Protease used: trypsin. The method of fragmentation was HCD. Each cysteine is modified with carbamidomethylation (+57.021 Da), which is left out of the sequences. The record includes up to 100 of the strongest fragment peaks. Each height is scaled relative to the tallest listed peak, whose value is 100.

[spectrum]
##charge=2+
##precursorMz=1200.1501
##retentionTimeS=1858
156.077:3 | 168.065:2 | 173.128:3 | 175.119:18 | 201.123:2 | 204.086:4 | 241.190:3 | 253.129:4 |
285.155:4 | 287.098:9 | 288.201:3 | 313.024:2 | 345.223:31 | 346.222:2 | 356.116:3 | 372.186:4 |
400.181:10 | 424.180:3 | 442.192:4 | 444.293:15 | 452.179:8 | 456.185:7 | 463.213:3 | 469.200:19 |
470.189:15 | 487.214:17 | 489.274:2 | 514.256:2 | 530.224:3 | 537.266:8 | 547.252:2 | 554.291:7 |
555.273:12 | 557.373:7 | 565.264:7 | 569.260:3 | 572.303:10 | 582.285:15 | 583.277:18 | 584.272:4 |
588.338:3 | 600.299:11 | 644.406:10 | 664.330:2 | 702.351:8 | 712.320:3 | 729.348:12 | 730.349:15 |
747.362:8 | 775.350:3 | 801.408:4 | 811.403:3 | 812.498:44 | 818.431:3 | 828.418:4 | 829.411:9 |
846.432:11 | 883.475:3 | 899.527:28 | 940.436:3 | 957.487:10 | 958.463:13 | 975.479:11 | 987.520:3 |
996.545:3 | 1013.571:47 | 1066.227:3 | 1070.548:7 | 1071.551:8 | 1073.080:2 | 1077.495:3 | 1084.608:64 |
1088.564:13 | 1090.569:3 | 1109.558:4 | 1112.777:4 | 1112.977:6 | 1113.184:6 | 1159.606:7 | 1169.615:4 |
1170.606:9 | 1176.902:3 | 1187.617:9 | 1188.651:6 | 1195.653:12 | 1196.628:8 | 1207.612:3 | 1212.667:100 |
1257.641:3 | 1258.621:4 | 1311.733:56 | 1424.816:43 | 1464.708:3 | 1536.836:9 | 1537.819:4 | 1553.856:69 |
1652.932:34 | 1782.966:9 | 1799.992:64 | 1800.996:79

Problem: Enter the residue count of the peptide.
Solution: A total of 23 residues.

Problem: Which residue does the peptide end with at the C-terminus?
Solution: That is arginine (R).

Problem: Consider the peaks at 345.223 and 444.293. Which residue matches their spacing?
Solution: That is a gap of 99.070, so it matches valine (V) (residue mass 99.068).

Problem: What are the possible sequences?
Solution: SIDNGIFVQ(+0.98)LVQANSPASLVGLR (very strong)

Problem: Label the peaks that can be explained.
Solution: 173.128 = a2, 175.119 = y1, 201.123 = b2, 285.155 = internal-NGI, 287.098 = internal-DNG, 288.201 = y2, 345.223 = y3, 400.181 = internal-IDNG, 444.293 = y4, 469.200 = b5-H2O, 470.189 = b5-NH3, 487.214 = b5, 557.373 = y5, 572.303 = a6, 582.285 = b6-H2O, 583.277 = b6-NH3, 600.299 = b6, 644.406 = y6, 729.348 = b7-H2O, 747.362 = b7, 812.498 = y8, 828.418 = b8-H2O, 829.411 = b8-NH3, 846.432 = b8, 899.527 = y9, 975.479 = b9, 996.545 = y10-NH3, 1013.571 = y10, 1070.548 = b10-H2O, 1071.551 = b10-H2O 13C, 1084.608 = y11, 1088.564 = b10, 1169.615 = b11-H2O, 1170.606 = b11-NH3, 1187.617 = b11, 1195.653 = y12-NH3, 1212.667 = y12, 1311.733 = y13, 1424.816 = y14, 1536.836 = y15-NH3, 1553.856 = y15, 1652.932 = y16, 1782.966 = y17-NH3, 1799.992 = y17, 1800.996 = y17 13C

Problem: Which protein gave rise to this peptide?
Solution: Syntenin-1 (SDCBP, O00560), residues 131 to 153.